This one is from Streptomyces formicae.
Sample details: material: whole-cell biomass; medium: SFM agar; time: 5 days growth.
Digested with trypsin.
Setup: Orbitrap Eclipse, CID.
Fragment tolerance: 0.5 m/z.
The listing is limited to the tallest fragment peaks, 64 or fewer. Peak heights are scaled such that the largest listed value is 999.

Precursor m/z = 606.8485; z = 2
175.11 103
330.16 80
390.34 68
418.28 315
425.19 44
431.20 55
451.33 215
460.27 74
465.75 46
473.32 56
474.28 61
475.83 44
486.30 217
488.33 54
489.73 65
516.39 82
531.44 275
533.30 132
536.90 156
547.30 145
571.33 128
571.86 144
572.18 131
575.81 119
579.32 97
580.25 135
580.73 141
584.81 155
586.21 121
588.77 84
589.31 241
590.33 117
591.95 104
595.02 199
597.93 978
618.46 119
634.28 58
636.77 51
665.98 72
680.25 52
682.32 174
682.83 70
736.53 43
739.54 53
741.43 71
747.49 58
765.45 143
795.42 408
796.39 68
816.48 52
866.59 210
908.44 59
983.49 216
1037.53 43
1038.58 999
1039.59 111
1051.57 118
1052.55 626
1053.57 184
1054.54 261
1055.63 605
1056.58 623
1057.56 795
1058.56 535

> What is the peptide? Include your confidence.
1) [TMTpro]-LLSFTGDR (prob. 0.99)

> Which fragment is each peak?
y(1) +R = 175.11 | y(6) = 682.32 | y(7) +L = 795.42 | b(1) +[TMTpro]-L = 418.28 | b(2) +L = 531.44 | b(3) +S = 618.46 | b(4) +F = 765.45 | b(5) +T = 866.59 | b(7) +GD = 1038.58 | y(3)-NH3 = 330.16 | y(4)-NH3 = 431.20 | b(4)-H2O = 747.49 | a(1) = 390.34 | precursor-H2O++ = 597.93 | y(7) isotope = 796.39 | b(7) isotope = 1039.59

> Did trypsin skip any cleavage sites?
Count: 0.